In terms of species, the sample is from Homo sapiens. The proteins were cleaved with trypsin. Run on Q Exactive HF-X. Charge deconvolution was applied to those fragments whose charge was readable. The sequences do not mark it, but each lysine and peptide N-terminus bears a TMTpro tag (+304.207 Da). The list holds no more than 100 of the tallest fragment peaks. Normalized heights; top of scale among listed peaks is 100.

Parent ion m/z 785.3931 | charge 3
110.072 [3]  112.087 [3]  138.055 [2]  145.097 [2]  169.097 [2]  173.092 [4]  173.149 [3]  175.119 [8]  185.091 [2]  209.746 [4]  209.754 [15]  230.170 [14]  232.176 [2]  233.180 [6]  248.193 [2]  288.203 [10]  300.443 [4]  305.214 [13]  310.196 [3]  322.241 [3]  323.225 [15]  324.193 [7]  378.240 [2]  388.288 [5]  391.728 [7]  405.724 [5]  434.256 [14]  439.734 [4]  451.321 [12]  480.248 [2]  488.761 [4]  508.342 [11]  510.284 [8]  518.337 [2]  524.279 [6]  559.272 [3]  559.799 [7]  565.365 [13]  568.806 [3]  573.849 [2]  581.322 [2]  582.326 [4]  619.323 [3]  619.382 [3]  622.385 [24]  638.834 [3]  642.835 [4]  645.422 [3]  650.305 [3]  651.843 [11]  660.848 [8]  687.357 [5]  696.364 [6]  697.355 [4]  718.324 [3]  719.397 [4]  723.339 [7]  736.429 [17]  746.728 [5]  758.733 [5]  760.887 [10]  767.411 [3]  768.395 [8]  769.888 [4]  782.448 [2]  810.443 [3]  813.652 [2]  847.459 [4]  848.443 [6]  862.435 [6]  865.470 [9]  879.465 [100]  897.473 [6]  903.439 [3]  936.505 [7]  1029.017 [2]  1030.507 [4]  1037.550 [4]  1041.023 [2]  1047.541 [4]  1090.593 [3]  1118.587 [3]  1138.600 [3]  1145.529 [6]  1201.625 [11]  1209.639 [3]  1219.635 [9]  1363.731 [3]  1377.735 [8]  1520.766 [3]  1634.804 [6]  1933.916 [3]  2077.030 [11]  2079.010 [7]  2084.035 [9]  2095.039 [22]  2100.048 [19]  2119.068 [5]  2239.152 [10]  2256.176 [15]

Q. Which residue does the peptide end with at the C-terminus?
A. The residue is lysine (K).

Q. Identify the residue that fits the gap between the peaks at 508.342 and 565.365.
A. Here the gap is 57.023, a match for glycine (G) with its residue mass of 57.021.

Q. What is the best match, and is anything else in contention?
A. GREYS(+79.97)PAATTAENGGGK
Reliability: very high, 99%

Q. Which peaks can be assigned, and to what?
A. 112.087: Imm-R-NH3, 145.097: int(AT-CO), 169.097: int(PA), 173.092: int(AT), 305.214: whole tag, 324.193: b(3)^2, 405.724: b(4)^2, 451.321: y(1), 488.761: b(6)-H3PO4^2, 508.342: y(2), 518.337: b(2), 524.279: b(7)-H3PO4^2, 559.799: b(8)-H3PO4^2, 565.365: y(3), 619.382: a(3), 622.385: y(4), 650.305: b(9)-H2O^2, 660.848: b(10)-H3PO4^2, 696.364: b(11)-H3PO4^2, 719.397: y(5)-NH3, 736.429: y(5), 760.887: b(12)-H3PO4^2, 782.448: a(4), 810.443: b(4), 847.459: y(6)-H2O, 848.443: y(6)-NH3, 865.470: y(6), 879.465: b(5)-H3PO4, 903.439: b(16)-H3PO4^2, 936.505: y(7), 1037.550: y(8), 1118.587: b(8)-H3PO4, 1138.600: y(9), 1145.529: b(7), 1209.639: y(10), 1219.635: b(9)-H3PO4, 1377.735: y(12), 1520.766: b(12)-H3PO4, 1634.804: b(13)-H3PO4

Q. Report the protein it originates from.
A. Sodium/potassium-transporting ATPase subunit alpha-2 (ATP1A2, P50993), residues 6 to 22.